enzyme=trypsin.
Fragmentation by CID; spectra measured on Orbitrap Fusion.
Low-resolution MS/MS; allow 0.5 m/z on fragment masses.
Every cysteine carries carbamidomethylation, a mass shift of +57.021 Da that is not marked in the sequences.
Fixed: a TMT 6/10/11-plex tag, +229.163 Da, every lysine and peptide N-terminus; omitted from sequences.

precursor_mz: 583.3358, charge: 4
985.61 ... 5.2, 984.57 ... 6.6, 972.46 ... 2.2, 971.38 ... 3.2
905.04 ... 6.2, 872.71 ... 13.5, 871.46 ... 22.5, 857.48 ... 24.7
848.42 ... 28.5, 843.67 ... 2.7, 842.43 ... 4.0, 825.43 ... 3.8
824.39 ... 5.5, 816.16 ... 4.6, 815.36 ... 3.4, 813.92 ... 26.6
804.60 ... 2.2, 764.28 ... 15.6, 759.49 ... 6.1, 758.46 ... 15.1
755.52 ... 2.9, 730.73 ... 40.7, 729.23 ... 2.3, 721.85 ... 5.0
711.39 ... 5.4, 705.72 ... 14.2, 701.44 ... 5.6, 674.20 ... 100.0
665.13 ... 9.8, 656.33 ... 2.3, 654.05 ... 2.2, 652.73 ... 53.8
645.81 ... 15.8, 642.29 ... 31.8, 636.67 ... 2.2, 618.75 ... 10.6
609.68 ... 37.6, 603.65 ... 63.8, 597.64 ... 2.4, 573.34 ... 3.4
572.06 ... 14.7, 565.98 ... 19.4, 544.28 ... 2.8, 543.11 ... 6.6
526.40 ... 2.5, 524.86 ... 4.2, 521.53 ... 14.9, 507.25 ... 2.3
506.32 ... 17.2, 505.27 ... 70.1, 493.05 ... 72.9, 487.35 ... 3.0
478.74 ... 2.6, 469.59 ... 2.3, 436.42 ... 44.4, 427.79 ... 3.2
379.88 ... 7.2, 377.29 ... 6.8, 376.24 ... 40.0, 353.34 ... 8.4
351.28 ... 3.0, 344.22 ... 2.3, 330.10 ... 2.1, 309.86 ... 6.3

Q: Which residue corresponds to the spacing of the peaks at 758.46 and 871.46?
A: A residue mass of 113.08, that of leucine or isoleucine (L/I), matches the observed gap of 113.00.

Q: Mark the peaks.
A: 376.24 y1 | 505.27 y2 | 353.34 y4²⁺ | 645.81 y9²⁺ | 674.20 y10²⁺ | 730.73 y11²⁺ | 573.34 b3 | 701.44 b4 | 758.46 b5 | 871.46 b6 | 436.42 b6²⁺ | 984.57 b7 | 521.53 b8²⁺ | 642.29 b10²⁺ | 764.28 b12²⁺ | 813.92 b13²⁺ | 487.35 y2-H2O | 848.42 b14-H2O²⁺ or b14-NH3²⁺ | 377.29 y1 M+1 | 506.32 y2 M+1 | 759.49 b5 M+1 | 985.61 b7 M+1

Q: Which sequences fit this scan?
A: TELQGLIGQLDEVSLEK (firm)

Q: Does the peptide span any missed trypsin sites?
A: Zero missed sites.

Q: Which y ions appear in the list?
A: y1, y2, y4, y9, y10 and y11.